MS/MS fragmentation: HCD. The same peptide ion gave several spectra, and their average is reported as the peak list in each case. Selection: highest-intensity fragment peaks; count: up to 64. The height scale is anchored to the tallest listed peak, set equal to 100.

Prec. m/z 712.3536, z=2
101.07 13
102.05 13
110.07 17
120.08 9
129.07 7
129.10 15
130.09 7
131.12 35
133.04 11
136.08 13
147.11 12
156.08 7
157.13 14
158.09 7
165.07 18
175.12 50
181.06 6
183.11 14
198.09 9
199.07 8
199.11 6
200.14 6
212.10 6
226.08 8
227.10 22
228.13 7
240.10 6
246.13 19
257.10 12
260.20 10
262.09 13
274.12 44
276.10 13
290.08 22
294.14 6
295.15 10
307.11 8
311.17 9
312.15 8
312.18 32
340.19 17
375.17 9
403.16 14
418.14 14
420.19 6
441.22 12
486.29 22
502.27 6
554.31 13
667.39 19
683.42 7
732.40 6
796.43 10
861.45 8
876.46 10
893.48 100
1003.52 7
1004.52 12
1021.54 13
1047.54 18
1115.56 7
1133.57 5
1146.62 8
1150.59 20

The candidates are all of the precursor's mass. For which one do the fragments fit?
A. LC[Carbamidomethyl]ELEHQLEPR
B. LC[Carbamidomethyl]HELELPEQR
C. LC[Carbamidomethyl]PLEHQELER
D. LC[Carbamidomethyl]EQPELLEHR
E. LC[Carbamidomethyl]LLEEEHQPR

Chosen: D (LC[Carbamidomethyl]EQPELLEHR). For the b and y ions, the match counts are 5 for A, 3 for B, 3 for C, 11 for D and 3 for E.

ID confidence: 99%
Fragment matches: Imm-Q 101.07 | Imm-E 102.05 | Imm-H 110.07 | Imm-C(cam) 133.04 | y1-NH3 158.09 | y1 175.12 | int(PE-CO) 199.11 | int(PE) 227.10 | a2 246.13 | int(C[Carbamidomethyl]E-CO) 262.09 | b2 274.12 | int(C[Carbamidomethyl]E) 290.08 | y2-NH3 295.15 | y2 312.18 | int(PEL) 340.19 | a3 375.17 | b3 403.16 | int(C[Carbamidomethyl]EQ) 418.14 | y3 441.22 | y8-H2O^2+ 502.27 | y4 554.31 | y5 667.39 | y6 796.43 | y7-NH3 876.46 | y7 893.48 | y8-NH3 1004.52 | y8 1021.54 | y9-NH3 1133.57 | y9 1150.59